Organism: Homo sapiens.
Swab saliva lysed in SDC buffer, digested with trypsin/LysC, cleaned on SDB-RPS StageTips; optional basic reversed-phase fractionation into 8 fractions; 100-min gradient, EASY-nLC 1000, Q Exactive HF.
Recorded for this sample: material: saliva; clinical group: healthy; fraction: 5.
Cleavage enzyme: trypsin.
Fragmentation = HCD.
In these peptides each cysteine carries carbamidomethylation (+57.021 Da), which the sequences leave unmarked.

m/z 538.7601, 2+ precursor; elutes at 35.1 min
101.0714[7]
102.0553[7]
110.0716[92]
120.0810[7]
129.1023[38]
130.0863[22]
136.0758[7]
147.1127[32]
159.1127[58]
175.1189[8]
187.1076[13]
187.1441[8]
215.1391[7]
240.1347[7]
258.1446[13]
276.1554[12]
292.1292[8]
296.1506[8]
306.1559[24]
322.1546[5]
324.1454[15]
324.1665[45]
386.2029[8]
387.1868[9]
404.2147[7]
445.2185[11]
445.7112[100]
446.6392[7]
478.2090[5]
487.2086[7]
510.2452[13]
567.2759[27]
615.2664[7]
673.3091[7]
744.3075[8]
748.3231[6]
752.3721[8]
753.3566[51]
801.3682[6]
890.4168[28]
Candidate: SVHWYQQ(deam)K
Probability: 99%
Other candidates: -
Chemical formula: C50H69N13O14
Theoretical neutral mass: 1075.5087 Da
Bond coverage: 6 of 7
Measured neutral mass: 1075.506 Da
Assignments: 445.7112 is y6++, 110.0716 is Imm-H, 159.1127 is a2, 753.3566 is y5, 324.1665 is b3, 129.1023 is y1-H2O, 147.1127 is y1, 890.4168 is y6, 567.2759 is y4, 306.1559 is b3-H2O, 130.0863 is y1-NH3, 324.1454 is internal HW, 258.1446 is y2-H2O, 187.1076 is b2, 510.2452 is b4, 276.1554 is y2, 387.1868 is y3-NH3, 296.1506 is internal HW-CO, 386.2029 is y3-H2O, 292.1292 is internal YQ, 615.2664 is internal HWYQ, 673.3091 is b5, 101.0714 is Imm-Q, 404.2147 is y3, 136.0758 is Imm-Y, 487.2086 is internal HWY, 801.3682 is b6, 478.2090 is internal WYQ